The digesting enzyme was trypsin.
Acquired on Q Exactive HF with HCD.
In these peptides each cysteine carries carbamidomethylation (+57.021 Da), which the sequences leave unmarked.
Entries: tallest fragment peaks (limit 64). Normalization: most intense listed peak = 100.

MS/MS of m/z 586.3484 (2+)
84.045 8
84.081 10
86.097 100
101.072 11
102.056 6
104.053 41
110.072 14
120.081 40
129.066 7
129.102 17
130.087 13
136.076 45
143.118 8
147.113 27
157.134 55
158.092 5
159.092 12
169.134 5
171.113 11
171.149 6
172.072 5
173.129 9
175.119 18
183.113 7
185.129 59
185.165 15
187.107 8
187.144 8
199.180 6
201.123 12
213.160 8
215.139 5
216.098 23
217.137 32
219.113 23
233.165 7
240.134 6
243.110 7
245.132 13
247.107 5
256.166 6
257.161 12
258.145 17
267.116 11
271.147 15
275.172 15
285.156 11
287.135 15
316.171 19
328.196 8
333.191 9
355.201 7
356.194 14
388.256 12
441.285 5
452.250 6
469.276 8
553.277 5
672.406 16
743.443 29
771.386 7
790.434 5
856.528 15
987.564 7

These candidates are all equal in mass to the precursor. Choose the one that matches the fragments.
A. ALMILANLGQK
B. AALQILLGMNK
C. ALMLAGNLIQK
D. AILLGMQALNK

Candidate C: ALMLAGNLIQK. Count the b and y ions that match: 7 for A, 2 for B, 9 for C and 3 for D.

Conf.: 99%
Marked peaks:
84.045: immonium Q-NH3
84.081: immonium K-NH3
86.097: immonium L/I
101.072: immonium Q
104.053: immonium M
129.066: AG internal
129.102: y1-H2O+
130.087: y1-NH3+
147.113: y1+
157.134: a2+
172.072: GN internal
185.129: b2+
217.137: LM-CO internal
243.110: AGN internal
245.132: LM internal
257.161: y2-H2O+
258.145: y2-NH3+
275.172: y2+
285.156: GNL internal
316.171: b3+
328.196: y6-NH3++
356.194: LAGN internal
388.256: y3+
469.276: NLIQ internal
672.406: y6+
743.443: y7+
856.528: y8+
987.564: y9+